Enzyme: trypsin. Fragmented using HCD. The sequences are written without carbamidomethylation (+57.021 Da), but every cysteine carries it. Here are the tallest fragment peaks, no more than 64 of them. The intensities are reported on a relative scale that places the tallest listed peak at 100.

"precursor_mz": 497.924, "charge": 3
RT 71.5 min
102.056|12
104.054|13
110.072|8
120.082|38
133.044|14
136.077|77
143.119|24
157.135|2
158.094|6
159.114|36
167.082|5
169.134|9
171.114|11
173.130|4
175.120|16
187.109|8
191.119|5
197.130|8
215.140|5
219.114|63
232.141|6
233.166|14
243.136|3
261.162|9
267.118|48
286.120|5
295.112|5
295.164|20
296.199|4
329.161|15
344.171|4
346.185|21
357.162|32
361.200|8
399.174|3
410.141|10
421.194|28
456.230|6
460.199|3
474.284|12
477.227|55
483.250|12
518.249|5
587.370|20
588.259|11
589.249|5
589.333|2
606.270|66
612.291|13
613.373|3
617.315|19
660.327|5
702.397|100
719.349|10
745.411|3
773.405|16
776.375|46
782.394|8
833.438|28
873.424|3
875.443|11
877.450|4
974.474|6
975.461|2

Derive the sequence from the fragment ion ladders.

The precursor at m/z 497.924 with charge 3+ has a neutral mass of 1490.750 Da.

y series read C-terminus first; origin at water plus a proton (19.018):
y1 175.120: +156.102 = R
y2 232.141: +57.021 = G
y3 346.185: +114.044 = N
y4 477.227: +131.042 = M
y5 606.270: +129.043 = E
y6 719.349: +113.079 = L/I
y7 776.375: +57.026 = G
y8 875.443: +99.068 = V
MH+ minus the last y ion: 616.31 = a gap that this step does not resolve

b ladder, starting at 1.007 for a proton, read from the N-terminus:
b2 261.162: +260.155 = a gap consistent with F + L/I
b3 421.194: +160.032 = C(+57.02)
b4 518.249: +97.055 = P
b5 617.315: +99.066 = V
b? 773.405: +156.090 = a gap consistent with R, or G + V

Result: [260.155 Da]CPVVGLEMNGR, incomplete where a mass is shown. Read L as L or I.

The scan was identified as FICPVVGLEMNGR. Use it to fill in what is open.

260.155 = FI (calculated 260.152)
Its calculated mass is 1490.737 Da, and the precursor gives 1490.750.

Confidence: very high, 99%
Ions assigned: {"102.06": "Imm-E", "104.05": "Imm-M", "120.08": "Imm-F", "133.04": "Imm-C(cam)", "158.09": "y1-NH3", "175.12": "y1", "232.14": "y2", "233.17": "a2", "261.16": "b2", "296.20": "int PVV", "329.16": "y3-NH3", "346.19": "y3", "357.16": "int CPV", "421.19": "b3", "456.23": "int CPVV", "460.20": "y4-NH3", "477.23": "y4", "518.25": "b4", "588.26": "y5-H2O", "589.25": "y5-NH3", "606.27": "y5", "617.32": "b5", "719.35": "y6", "745.41": "a7", "773.41": "b7", "776.38": "y7", "875.44": "y8"}